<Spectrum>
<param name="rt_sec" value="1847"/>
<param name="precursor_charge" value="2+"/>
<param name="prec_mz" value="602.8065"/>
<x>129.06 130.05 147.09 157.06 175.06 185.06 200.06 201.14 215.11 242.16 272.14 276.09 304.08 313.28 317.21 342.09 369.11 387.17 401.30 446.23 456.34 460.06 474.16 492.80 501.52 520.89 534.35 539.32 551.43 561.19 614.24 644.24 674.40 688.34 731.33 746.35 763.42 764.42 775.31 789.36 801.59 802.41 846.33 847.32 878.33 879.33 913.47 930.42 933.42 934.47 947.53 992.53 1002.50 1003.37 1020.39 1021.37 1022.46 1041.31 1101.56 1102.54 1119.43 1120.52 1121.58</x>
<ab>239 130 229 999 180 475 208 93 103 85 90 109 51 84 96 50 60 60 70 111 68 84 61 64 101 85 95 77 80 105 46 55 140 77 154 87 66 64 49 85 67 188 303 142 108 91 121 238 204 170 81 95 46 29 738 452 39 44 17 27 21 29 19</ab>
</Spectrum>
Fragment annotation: 147.09 (y1 +K), 317.21 (y3 +AV), 446.23 (y4 +E), 561.19 (y5 +D), 674.40 (y6 +L), 789.36 (y7 +D), 846.33 (y8 +G), 933.42 (y9 +S), 1020.39 (y10 +S), 185.06 (b2 +AL), 272.14 (b3 +S), 644.24 (b7), 129.06 (y1-H2O), 1002.50 (y10-H2O), 157.06 (a2), 731.33 (a8), 847.32 (y8 isotope), 1021.37 (y10 isotope)
Candidates, best first:
- ALSSGDLDEAVK, 99%
Formula: C50H85N13O21
Species: Xenopus laevis
Neutral mass: 1203.598 Da
Order not shown by the fragments: A1-L2, A10-V11

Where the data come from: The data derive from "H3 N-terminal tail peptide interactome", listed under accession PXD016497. The biological source of the sample is Xenopus laevis. Experimental condition: material: egg extract; extract: biotinylated H3.3 N-terminal tail peptide pull-down, streptavidin beads. Digested with trypsin. Fragmentation: HCD; instrument: Orbitrap Fusion. Fragment masses are of low resolution, good to about 0.5 m/z.